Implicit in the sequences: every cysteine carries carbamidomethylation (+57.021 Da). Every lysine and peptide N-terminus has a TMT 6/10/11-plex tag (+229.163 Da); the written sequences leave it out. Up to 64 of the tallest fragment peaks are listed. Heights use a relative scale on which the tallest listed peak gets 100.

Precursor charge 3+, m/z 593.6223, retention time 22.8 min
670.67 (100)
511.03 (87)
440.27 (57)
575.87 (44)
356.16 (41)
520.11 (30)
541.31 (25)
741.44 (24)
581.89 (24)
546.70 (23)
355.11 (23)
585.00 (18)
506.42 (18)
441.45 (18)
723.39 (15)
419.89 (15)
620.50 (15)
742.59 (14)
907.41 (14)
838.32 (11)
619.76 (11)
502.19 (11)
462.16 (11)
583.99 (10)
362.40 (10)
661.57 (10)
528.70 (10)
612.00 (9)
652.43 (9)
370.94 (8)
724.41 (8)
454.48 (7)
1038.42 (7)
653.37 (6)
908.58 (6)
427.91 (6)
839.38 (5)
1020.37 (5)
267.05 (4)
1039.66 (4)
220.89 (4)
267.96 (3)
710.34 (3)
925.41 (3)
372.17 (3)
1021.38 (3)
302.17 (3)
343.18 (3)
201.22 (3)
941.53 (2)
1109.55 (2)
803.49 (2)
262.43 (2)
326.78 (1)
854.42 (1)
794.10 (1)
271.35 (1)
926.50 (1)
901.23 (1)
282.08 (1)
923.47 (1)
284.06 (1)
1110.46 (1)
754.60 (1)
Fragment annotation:
343.18 → y3 +PAR
440.27 → y4 +P
541.31 → y5 +T
741.44 → y7 +AE
854.42 → y8 +I
427.91 → y8++
941.53 → y9 +S
838.32 → b5
925.41 → b6 +S
1038.42 → b7 +I
520.11 → b7++
1109.55 → b8 +A
619.76 → b9++ +E
670.67 → b10++ +T
652.43 → y6-H2O
362.40 → y7-H2O++
907.41 → b6-H2O
1020.37 → b7-H2O
511.03 → b7-H2O++
506.42 → b8-H3PO4++
661.57 → b10-H2O++
441.45 → y4 M+1
742.59 → y7 M+1
839.38 → b5 M+1
908.58 → b6-H2O M+1
926.50 → b6 M+1
1021.38 → b7-H2O M+1
1110.46 → b8 M+1
Likeliest peptide: SNT[Phospho]PESIAETPPAR (65%); alternatively S[Phospho]NTPESIAETPPAR (30%)
The fragments leave the site open.
Protein: Insulin receptor substrate 2 (IRS2, Q9Y4H2) | Protein positions: 518-531 | Measured neutral mass: 1777.845 Da

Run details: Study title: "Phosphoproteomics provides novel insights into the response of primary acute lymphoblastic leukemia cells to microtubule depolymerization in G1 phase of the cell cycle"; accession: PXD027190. The sample comes from Homo sapiens. Digestion: trypsin. MS used: Orbitrap Fusion Lumos. Fragment m/z values are accurate only to about 0.5.